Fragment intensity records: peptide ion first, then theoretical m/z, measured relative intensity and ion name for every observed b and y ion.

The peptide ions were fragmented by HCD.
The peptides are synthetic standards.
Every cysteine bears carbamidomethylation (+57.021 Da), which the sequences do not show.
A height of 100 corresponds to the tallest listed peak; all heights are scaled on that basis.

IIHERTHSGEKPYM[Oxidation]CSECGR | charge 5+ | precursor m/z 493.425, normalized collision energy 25
175.119:2.7 y(1)
196.589:8.3 y(3)++
227.175:5.8 b(2)
232.140:26.4 y(2)
364.234:2.1 b(3)
392.171:100.0 y(3)
444.246:2.8 b(7)++
516.935:1.8 b(13)+++
521.214:25.2 y(4)
565.947:15.2 b(14)+++
580.794:3.0 b(10)++
608.246:4.1 y(5)
619.291:25.6 b(15)+++
644.841:2.0 b(11)++
648.301:23.7 b(16)+++
691.316:12.1 b(17)+++

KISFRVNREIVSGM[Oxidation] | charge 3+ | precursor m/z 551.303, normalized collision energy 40
166.053:100.0 y(1)
223.075:39.1 y(2)
242.186:8.4 b(2)
310.107:13.8 y(3)
501.304:13.0 b(8)++
565.825:36.9 b(9)++
622.367:19.2 b(10)++
671.901:13.4 b(11)++
705.862:42.8 y(12)++
715.417:11.1 b(12)++
743.928:29.2 b(13)++
762.404:23.0 y(13)++

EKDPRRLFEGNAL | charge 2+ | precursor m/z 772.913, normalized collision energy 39
132.102:4.5 y(1)
203.139:4.3 y(2)
258.145:1.0 b(2)
317.182:0.4 y(3)
373.172:3.0 b(3)
391.717:2.3 b(6)++
538.304:0.8 y(9)++
586.315:2.0 b(9)++
586.830:100.0 y(10)++
671.847:1.2 b(11)++
707.365:1.1 b(12)++
708.391:1.4 y(12)++
782.427:4.9 b(6)
919.500:1.8 y(8)
1172.653:0.7 y(10)

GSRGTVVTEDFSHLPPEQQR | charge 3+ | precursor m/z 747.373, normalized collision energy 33
145.061:0.7 b(2)
175.119:10.0 y(1)
377.696:12.2 y(6)++
431.236:3.7 y(3)
501.746:4.1 b(10)++
502.767:1.2 y(8)++
546.283:1.1 y(9)++
560.279:3.3 y(4)
575.280:1.4 b(11)++
657.331:9.7 y(5)
687.326:15.0 b(13)++
743.868:9.6 b(14)++
754.384:100.0 y(6)
758.416:1.3 b(8)
867.468:14.2 y(7)
970.479:1.3 y(17)++
1002.485:16.8 b(10)
1004.527:3.7 y(8)
1149.553:4.9 b(11)
1236.585:18.0 b(12)

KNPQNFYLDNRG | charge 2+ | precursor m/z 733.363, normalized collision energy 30
232.140:2.5 y(2)
243.145:23.8 b(2)
340.198:1.8 b(3)
346.183:65.9 y(3)
461.210:14.0 y(4)
468.257:2.6 b(4)
563.767:1.1 y(9)++
574.294:17.1 y(5)
582.299:1.8 b(5)
612.294:68.6 y(10)++
669.315:12.7 y(11)++
695.847:1.2 b(11)++
729.368:2.4 b(6)
737.358:29.1 y(6)
884.426:21.6 y(7)
998.469:40.4 y(8)
1005.515:2.1 b(8)
1120.542:7.9 b(9)
1126.528:11.6 y(9)
1223.580:100.0 y(10)
1337.623:11.5 y(11)

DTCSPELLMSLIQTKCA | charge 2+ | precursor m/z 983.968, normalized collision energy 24
217.082:12.2 b(2)
250.086:53.5 y(2)
377.113:27.6 b(3)
378.181:47.6 y(3)
464.145:31.3 b(4)
479.228:54.0 y(4)
607.287:100.0 y(5)
690.240:10.6 b(6)
720.371:54.6 y(6)
752.399:65.0 y(13)++
795.915:12.2 y(14)++
803.324:38.0 b(7)
833.455:27.5 y(7)
875.930:37.8 y(15)++
916.408:50.0 b(8)
920.487:67.1 y(8)
939.444:20.3 b(16)++
1047.448:30.9 b(9)
1051.527:70.7 y(9)
1134.481:10.7 b(10)
1164.612:44.2 y(10)
1247.565:13.5 b(11)
1277.696:14.6 y(11)
1360.649:16.3 b(12)
1488.707:5.9 b(13)
1503.791:26.5 y(13)

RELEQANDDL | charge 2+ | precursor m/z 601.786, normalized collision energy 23
132.102:31.0 y(1)
247.129:46.0 y(2)
328.672:5.7 b(5)++
362.156:15.8 y(3)
364.190:14.2 b(6)++
399.235:16.8 b(3)
421.212:12.2 b(7)++
476.199:19.7 y(4)
478.725:19.6 b(8)++
528.278:51.8 b(4)
536.239:40.9 b(9)++
547.236:17.2 y(5)
656.336:100.0 b(5)
675.294:12.9 y(6)
727.373:92.1 b(6)
841.416:55.7 b(7)
956.443:65.4 b(8)
1071.470:89.4 b(9)

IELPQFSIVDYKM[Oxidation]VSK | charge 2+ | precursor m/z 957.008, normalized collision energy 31
147.113:4.6 y(1)
234.145:12.5 y(2)
243.134:80.5 b(2)
333.213:6.6 y(3)
356.218:11.6 b(3)
480.249:9.9 y(4)
581.329:1.9 b(5)
608.344:8.1 y(5)
666.847:7.1 y(11)++
728.398:4.6 b(6)
730.876:5.1 y(12)++
771.407:24.2 y(6)
779.403:100.0 y(13)++
815.430:1.3 b(7)
835.945:19.5 y(14)++
886.434:20.0 y(7)
900.466:4.1 y(15)++
985.502:26.5 y(8)
1098.586:9.3 y(9)
1185.618:26.6 y(10)
1332.687:23.8 y(11)
1460.745:4.9 y(12)
1557.798:10.0 y(13)

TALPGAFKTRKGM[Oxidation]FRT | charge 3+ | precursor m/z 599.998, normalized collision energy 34
120.066:12.9 y(1)
173.092:59.8 b(2)
276.167:4.2 y(2)
286.176:7.6 b(3)
506.771:2.8 y(8)++
570.819:4.4 y(9)++
644.353:8.6 y(10)++
679.872:8.8 y(11)++
708.382:28.5 y(12)++
756.909:100.0 y(13)++
813.451:8.9 y(14)++
848.969:2.8 y(15)++

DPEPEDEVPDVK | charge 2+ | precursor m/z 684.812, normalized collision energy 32
147.113:12.8 y(1)
213.087:57.3 b(2)
246.181:50.0 y(2)
342.130:51.7 b(3)
361.208:4.1 y(3)
439.182:1.3 b(4)
458.261:100.0 y(4)
514.251:34.0 y(9)++
557.329:12.4 y(5)
568.225:2.4 b(5)
627.298:1.3 y(11)++
683.252:2.0 b(6)
686.372:7.6 y(6)
801.399:14.1 y(7)
812.294:3.6 b(7)
911.363:5.3 b(8)
930.441:9.9 y(8)
1008.416:0.2 b(9)
1027.494:68.2 y(9)
1123.443:1.2 b(10)
1156.537:4.4 y(10)

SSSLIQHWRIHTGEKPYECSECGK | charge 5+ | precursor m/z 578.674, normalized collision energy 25
147.113:4.8 y(1)
175.071:100.0 b(2)
204.134:4.8 y(2)
262.103:3.1 b(3)
364.165:6.2 y(3)
370.639:3.5 y(6)++
375.187:1.8 b(4)
501.932:2.3 b(13)+++
515.550:3.1 y(13)+++
580.240:11.4 y(5)
650.965:6.5 y(16)+++
673.360:9.0 b(11)++
674.350:4.3 b(17)+++
712.991:13.1 y(17)+++
722.298:6.3 y(12)++
740.270:8.2 y(6)
758.677:14.9 y(18)+++
772.821:3.8 y(13)++
801.364:11.8 y(19)+++
839.058:7.9 y(20)+++
869.313:3.2 y(7)

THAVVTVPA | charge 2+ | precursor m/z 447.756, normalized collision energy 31
187.108:100.0 y(2)
239.114:12.4 b(2)
310.151:23.6 b(3)
409.219:18.2 b(4)
508.288:10.1 b(5)
609.336:9.2 b(6)

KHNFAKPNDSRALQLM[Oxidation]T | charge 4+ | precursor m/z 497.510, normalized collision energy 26
120.066:26.7 y(1)
266.161:4.1 b(2)
267.101:7.4 y(2)
363.706:6.3 b(6)++
380.185:1.4 y(3)
468.253:2.4 y(8)++
493.932:16.1 b(13)+++
526.767:23.2 b(9)++
527.273:18.0 b(4)
536.612:100.0 y(14)+++
536.618:100.0 b(14)+++
574.313:97.3 b(15)+++
598.310:4.2 b(5)
623.325:32.2 b(16)+++
726.405:3.5 b(6)
740.394:6.6 b(13)++
804.414:18.5 y(14)++
804.424:18.5 b(14)++
860.966:5.7 b(15)++

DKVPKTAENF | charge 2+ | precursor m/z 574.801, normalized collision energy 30
166.086:8.7 y(1)
244.129:43.6 b(2)
280.129:8.1 y(2)
343.198:57.1 b(3)
403.706:0.9 y(7)++
409.172:0.8 y(3)
435.240:1.5 b(8)++
440.250:1.5 b(4)
453.240:0.9 y(8)++
480.209:0.7 y(4)
492.261:4.6 b(9)++
517.287:3.8 y(9)++
581.257:3.4 y(5)
669.393:1.1 b(6)
709.352:2.8 y(6)
806.404:100.0 y(7)
869.473:7.7 b(8)
905.473:22.0 y(8)
983.516:4.4 b(9)